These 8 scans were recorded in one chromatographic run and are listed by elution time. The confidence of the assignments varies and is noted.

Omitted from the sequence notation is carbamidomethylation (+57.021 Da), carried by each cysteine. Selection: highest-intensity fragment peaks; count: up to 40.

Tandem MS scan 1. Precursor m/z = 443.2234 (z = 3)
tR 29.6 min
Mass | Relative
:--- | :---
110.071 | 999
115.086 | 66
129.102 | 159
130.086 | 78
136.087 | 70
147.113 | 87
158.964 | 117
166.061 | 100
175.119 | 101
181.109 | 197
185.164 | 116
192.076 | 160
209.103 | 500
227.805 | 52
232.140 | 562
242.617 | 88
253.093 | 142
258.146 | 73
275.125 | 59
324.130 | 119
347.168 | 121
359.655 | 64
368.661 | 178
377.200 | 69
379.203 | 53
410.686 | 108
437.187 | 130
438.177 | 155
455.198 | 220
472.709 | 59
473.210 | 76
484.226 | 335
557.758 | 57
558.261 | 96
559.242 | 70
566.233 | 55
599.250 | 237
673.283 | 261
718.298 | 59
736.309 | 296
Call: NSQHKQDLTEK
Estimated confidence: 0.60
What each peak is: 110.071: imm H | 129.102: y1-H2O | 130.086: y1-NH3 | 147.113: y1 | 258.146: y2-H2O | 377.200: y3 | 410.686: b7-H2O++

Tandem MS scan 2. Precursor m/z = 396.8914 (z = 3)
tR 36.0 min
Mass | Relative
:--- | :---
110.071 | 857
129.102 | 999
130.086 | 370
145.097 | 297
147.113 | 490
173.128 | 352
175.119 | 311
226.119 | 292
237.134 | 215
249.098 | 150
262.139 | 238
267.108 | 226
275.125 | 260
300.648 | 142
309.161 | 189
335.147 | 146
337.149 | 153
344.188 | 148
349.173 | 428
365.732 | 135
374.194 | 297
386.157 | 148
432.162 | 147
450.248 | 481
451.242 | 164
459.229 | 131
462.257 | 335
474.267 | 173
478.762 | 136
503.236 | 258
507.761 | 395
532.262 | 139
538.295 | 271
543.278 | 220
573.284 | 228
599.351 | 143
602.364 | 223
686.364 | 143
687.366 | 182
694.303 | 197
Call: LTEDKKEGLR
Estimated confidence: 0.90
Stretches of unproven order: T2-E3, E7-G8
What each peak is: 175.119: y1 | 344.188: b3 | 365.732: y6++ | 451.242: b8++ | 474.267: y4 | 478.762: y8-H2O++ | 538.295: y9++ | 602.364: y5
Apparently also in the isolation window: VHHEPQLSDK, 3+, precursor 397.20. Ions: 147.113: y1 | 237.134: b2 | 262.139: y2 | 349.173: y3 | 374.194: b3 | 462.257: y4 | 503.236: b4 | 687.366: y6

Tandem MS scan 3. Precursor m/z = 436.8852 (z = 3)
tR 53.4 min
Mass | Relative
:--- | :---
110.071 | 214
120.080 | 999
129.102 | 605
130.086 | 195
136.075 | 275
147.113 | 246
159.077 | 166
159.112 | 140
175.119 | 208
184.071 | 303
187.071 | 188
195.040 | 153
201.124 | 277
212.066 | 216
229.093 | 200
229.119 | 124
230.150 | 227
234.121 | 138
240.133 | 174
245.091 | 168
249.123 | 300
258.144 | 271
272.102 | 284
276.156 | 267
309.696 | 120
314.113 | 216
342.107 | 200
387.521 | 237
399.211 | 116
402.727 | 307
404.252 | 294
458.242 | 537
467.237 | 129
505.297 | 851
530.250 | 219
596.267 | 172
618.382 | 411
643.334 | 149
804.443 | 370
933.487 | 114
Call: NNFEGEITKEK
Estimated confidence: 0.99
Stretches of unproven order: G5-E6
What each peak is: 120.080: imm F | 129.102: y1-H2O | 130.086: y1-NH3 | 147.113: y1 | 159.077: internal-EG-CO | 187.071: internal-EG | 212.066: b2-NH3 | 229.093: b2 | 230.150: internal-TK | 258.144: y2-H2O | 276.156: y2 | 309.696: y5++ | 402.727: y7++ | 404.252: y3 | 458.242: y8-H2O++ | 505.297: y4 | 618.382: y5 | 804.443: y7 | 933.487: y8

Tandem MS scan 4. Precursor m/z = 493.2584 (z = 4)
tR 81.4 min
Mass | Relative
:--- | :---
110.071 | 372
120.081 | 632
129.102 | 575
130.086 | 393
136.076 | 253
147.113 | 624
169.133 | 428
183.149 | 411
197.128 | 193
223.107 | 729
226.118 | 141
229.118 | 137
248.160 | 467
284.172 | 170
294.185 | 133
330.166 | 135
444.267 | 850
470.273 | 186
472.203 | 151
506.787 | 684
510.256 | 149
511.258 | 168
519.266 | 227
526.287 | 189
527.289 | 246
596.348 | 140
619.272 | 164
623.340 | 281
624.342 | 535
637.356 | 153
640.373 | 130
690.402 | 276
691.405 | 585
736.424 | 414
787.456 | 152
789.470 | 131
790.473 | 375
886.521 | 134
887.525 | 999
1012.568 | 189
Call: LDENFEPIPQGHVPLHK
Estimated confidence: 0.90
Stretches of unproven order: L1-D2, E3-N4, E6-I8, P9-Q10, G11-L15
What each peak is: 110.071: imm H | 120.081: imm F | 129.102: y1-H2O | 130.086: y1-NH3 | 147.113: y1 | 229.118: b2 | 284.172: y2 | 330.166: a3 | 472.203: b4 | 506.787: y9++ | 519.266: internal-PQGHV | 619.272: b5 | 787.456: y7 | 1012.568: y9

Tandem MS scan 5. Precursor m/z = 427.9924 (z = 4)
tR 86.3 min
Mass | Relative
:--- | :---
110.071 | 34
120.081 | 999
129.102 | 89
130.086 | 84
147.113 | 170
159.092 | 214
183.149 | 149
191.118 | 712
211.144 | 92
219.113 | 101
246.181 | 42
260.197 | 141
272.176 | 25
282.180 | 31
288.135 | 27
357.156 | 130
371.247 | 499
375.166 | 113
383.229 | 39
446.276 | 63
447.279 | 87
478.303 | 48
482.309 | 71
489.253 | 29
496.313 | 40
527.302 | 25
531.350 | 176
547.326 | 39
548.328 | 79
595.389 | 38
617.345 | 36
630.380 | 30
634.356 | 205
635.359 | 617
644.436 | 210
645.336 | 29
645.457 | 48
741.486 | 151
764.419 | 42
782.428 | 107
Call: VTNILDPSHHIPPLR
Estimated confidence: 0.80
Alternatives: IPAMITSHPNTTIAIK with an M+1 precursor [0.10]
What each peak is for the first candidate: 110.071: imm H | 482.309: y4 | 489.253: b9++ | 527.302: y9++ | 595.389: y5
Apparently also in the isolation window: LPLATIVK, 2+, precursor 427.79. Ions: 147.113: y1 | 211.144: b2 | 246.181: y2 | 496.313: b5 | 531.350: y5 | 644.436: y6 | 741.486: y7

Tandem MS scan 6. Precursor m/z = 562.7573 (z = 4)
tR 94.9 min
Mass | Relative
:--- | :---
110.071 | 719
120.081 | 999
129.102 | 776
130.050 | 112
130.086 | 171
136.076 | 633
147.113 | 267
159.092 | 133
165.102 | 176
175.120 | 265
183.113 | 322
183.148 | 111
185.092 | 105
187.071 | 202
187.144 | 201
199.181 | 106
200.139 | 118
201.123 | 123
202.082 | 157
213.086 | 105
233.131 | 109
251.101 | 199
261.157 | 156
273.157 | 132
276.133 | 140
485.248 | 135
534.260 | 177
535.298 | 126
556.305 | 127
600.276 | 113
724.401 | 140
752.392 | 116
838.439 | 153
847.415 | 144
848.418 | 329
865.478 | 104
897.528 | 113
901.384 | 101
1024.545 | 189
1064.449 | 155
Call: QVDYEVNAHKYWDDFYR
Estimated confidence: 0.90
Stretches of unproven order: Q1-K10, W12-D13, F15-Y16
What each peak is: 110.071: imm H | 120.081: imm F | 136.076: imm Y | 159.092: imm W | 175.120: y1 | 200.139: a2 | 485.248: y3 | 600.276: y4 | 901.384: y6 | 1064.449: y7

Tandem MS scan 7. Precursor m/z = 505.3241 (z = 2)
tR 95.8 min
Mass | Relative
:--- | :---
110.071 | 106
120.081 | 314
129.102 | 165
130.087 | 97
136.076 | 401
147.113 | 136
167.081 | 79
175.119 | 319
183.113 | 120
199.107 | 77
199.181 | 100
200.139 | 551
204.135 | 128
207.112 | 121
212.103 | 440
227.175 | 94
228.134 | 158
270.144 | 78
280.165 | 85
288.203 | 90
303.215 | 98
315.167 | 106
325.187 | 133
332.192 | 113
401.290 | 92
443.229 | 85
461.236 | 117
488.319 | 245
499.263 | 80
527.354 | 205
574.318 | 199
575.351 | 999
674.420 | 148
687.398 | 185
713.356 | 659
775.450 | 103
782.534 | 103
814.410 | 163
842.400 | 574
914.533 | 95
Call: NILAAPGILK
Estimated confidence: 0.90
Stretches of unproven order: N1-I2, L3-A5, P6-L9
What each peak is: 129.102: y1-H2O | 130.087: y1-NH3 | 147.113: y1 | 200.139: a2 | 228.134: b2 | 527.354: y5
Apparently also in the isolation window: NLRDVDEVSSLLR, 3+, precursor 505.94. Ions: 175.119: y1 | 288.203: y2 | 401.290: y3 | 488.319: y4 | 499.263: b4 | 575.351: y5 | 674.420: y6 | 713.356: b6 | 842.400: b7

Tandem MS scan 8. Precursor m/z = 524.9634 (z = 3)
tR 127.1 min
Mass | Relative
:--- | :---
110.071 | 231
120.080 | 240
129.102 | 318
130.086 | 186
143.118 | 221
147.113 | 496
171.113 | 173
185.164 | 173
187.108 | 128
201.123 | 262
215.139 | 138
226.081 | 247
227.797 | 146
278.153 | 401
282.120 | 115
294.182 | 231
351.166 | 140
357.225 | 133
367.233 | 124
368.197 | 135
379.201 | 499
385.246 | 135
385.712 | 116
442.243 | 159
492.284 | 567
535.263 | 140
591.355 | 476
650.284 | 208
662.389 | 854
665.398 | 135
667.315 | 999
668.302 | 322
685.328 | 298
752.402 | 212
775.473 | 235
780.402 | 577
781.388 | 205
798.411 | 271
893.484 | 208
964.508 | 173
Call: ENGLRDILAVLTMK
Estimated confidence: 0.99
Stretches of unproven order: E1-N2, G3-D6
What each peak is: 129.102: y1-H2O | 130.086: y1-NH3 | 143.118: internal-GL-CO | 147.113: y1 | 171.113: internal-GL | 215.139: internal-LT | 226.081: b2-H2O | 278.153: y2 | 379.201: y3 | 385.246: internal-AVLT | 442.243: internal-GLRD | 492.284: y4 | 591.355: y5 | 662.389: y6 | 665.398: y12++ | 667.315: b6-H2O | 668.302: b6-NH3 | 685.328: b6 | 775.473: y7 | 780.402: b7-H2O | 781.388: b7-NH3 | 798.411: b7 | 893.484: b8-H2O

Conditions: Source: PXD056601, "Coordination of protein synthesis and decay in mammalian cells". Material from Mus musculus was analysed. The study asks how changes in global protein synthesis rates alter protein degradation and dilution rates in mammalian cells. It combines live-cell imaging and modelling with label-free proteomics of mouse fibroblasts (NIH/3T3) and mouse embryonic stem cells (CGR8) treated with cycloheximide or DMSO vehicle. FASP digestion (TCEP reduction, iodoacetamide alkylation, trypsin/LysC), C18 StageTip desalting; nanoLC on 50 cm C18 column, 150 min gradient, Orbitrap Exploris 480, data-dependent HCD acquisition, label-free quantification. Protein digestion was performed with trypsin. Fragmentation: HCD; instrument: Orbitrap Exploris 480.